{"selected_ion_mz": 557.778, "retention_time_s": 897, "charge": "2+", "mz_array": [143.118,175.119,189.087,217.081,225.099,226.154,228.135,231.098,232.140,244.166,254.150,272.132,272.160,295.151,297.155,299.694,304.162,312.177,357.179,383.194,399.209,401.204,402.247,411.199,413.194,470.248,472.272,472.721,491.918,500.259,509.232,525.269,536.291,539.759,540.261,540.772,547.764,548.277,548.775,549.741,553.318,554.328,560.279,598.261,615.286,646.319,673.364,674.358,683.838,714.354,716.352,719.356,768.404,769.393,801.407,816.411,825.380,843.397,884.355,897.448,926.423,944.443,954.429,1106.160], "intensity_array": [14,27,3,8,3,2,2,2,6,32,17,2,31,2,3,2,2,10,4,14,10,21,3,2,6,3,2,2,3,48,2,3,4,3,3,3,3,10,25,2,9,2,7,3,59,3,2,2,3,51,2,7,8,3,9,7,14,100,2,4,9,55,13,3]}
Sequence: (+42.01)-KTEVDTSHR
Estimated confidence: 95%
Competing matches: K(+42.01)TEVDTSHR (5%)
Mods: acetylation on the N-terminus | Molecular formula: C45H75N15O18 | Calculated mass: 1113.5415 Da | Matched intensity: 70% | Organism: Homo sapiens | Residues whose order the peaks leave open: V4-D5
Annotation for the leading candidate:
175.12	y1
312.18	y2
399.21	y3
500.26	y4
714.35	y6
843.40	y7
944.44	y8
472.72	y8^2
272.16	b2
401.20	b3
716.35	b6
295.15	y2-NH3
825.38	y7-H2O
413.19	y7-H2O^2
926.42	y8-H2O
254.15	b2-H2O
383.19	b3-H2O
143.12	a1
244.17	a2
548.78	parent-H2O^2
189.09	int(TS)
217.08	int(DT)
225.10	int(SH)
231.10	int(TE)

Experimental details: Organism of origin: Homo sapiens. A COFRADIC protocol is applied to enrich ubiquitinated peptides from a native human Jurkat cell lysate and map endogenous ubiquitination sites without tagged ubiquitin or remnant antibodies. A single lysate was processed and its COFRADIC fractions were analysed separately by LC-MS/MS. Sample conditions: run type: fraction series; strain: Jurkat; material: cell lysate; extract: ubiquitinated peptides (COFRADIC enrichment); method: Q Exactive. The digest was prepared with trypsin. Fragmentation mode: HCD.